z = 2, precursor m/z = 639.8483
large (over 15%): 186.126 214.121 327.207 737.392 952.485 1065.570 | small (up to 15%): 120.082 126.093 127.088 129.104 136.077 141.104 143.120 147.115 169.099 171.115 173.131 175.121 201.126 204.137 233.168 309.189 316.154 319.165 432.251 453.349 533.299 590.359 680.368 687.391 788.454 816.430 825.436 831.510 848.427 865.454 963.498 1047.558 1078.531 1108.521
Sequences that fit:
1) NVLSQGFTLDGK (confidence 99%)
Modified residues: none
Molecular formula: C56H91N15O19
Monoisotopic mass: 1277.6616 Da
Precursor error: +16.0 ppm
Share of listed intensity explained: 75%
Neutral mass: 1277.682 Da
Order not shown by the fragments: N1-V2
Labelled peaks: a2 = 186.13, b2 = 214.12, y10 = 1065.57, y9 = 952.49, y7 = 737.39, b3 = 327.21, int LS-CO = 173.13, imm(F) = 120.08, y2 = 204.14, y5 = 533.30, y3 = 319.17, int LS = 201.13, y8-NH3 = 848.43, y1-H2O = 129.10, y8 = 865.45, y4 = 432.25, y1 = 147.12, y6 = 680.37, y10-H2O = 1047.56

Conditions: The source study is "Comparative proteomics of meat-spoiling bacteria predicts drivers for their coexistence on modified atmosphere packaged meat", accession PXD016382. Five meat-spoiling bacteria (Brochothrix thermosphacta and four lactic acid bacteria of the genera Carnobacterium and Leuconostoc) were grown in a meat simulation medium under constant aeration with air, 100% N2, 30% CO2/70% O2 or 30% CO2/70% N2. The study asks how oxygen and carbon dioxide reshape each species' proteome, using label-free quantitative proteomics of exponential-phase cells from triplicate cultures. Conditions of this sample: material: bacterial cells; medium: meat simulation medium; time: exponential growth phase. Cleavage enzyme: trypsin. Peptides were fragmented with HCD and the spectra were recorded on Q Exactive HF-X.